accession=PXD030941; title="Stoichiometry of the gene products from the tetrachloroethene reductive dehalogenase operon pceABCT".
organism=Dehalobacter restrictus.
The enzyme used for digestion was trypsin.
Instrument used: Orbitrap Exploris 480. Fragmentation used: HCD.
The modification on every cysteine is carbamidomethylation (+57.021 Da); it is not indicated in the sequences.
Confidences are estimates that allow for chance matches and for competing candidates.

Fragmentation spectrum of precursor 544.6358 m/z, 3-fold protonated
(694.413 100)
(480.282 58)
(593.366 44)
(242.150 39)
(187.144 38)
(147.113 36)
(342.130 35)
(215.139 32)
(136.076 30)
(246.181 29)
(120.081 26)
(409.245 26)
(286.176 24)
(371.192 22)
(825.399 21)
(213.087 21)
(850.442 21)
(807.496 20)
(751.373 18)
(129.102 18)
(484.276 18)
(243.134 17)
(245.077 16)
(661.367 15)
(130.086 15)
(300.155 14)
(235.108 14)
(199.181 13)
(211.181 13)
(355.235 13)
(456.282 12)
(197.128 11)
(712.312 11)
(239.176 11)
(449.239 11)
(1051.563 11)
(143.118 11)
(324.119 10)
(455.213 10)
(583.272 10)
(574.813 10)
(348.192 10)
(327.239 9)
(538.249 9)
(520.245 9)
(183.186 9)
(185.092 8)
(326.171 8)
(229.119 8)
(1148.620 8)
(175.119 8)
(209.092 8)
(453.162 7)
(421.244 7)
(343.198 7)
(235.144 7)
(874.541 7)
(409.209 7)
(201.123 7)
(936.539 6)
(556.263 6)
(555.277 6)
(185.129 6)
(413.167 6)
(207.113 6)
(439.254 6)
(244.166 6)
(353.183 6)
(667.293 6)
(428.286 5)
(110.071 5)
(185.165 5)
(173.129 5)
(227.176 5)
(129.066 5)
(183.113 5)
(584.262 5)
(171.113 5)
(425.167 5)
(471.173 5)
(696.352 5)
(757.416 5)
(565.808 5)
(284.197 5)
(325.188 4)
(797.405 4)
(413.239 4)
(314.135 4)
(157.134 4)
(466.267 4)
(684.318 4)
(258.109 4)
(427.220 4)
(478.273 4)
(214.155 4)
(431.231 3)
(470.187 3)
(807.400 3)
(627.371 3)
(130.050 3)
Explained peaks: 147.113 [y1+ +K] | 246.181 [y2+ +V] | 409.245 [y3+ +Y] | 480.282 [y4+ +A] | 593.366 [y5+ +L] | 694.413 [y6+ +T] | 807.496 [y7+ +I] | 936.539 [y8+ +E] | 1051.563 [y9+ +D] | 1148.620 [y10+ +P] | 574.813 [y10++] | 129.066 [b2+ +AG] | 242.150 [b3+ +I] | 355.235 [b4+ +I] | 484.276 [b5+ +E] | 696.352 [b7+ +PD] | 825.399 [b8+ +E] | 129.102 [y1-H2O+] | 130.086 [y1-NH3+] | 565.808 [y10-H2O++] | 466.267 [b5-H2O+] | 214.155 [a3+] | 327.239 [a4+] | 456.282 [a5+] | 797.405 [a8+] | 143.118 [internal GI-CO] | 157.134 [internal LA-CO] | 171.113 [internal GI] | 185.092 [internal PD-CO] | 185.129 [internal LA] | 187.144 [internal IT-CO] | 197.128 [internal IT-H2O] | 199.181 [internal II-CO] | 207.113 [internal AY-CO] | 213.087 [internal PD] | 215.139 [internal IT] | 227.176 [internal II] | 235.108 [internal AY] | 243.134 [internal IE] | 245.077 [internal DE] | 284.197 [internal GII] | 286.176 [internal TLA] | 324.119 [internal EPD-H2O] | 342.130 [internal EPD] | 348.192 [internal LAY] | 413.239 [internal GIIE] | 449.239 [internal TLAY] | 455.213 [internal IEPD] | 471.173 [internal EPDE] | 556.263 [internal PDEIT] | 136.076 [immonium Y]
Best candidate: AGIIEPDEITLAYVK
Reliability: 99%
Formula: C75H122N16O24
Mass error: +2.3 ppm
Backbone bonds with an ion: 13 of 14
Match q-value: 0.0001
Protein match: 3-isopropylmalate dehydratase large subunit (leuC, A0A857DJJ4)
Organism: Dehalobacter restrictus
Order not fixed by the main ion series: A1-G2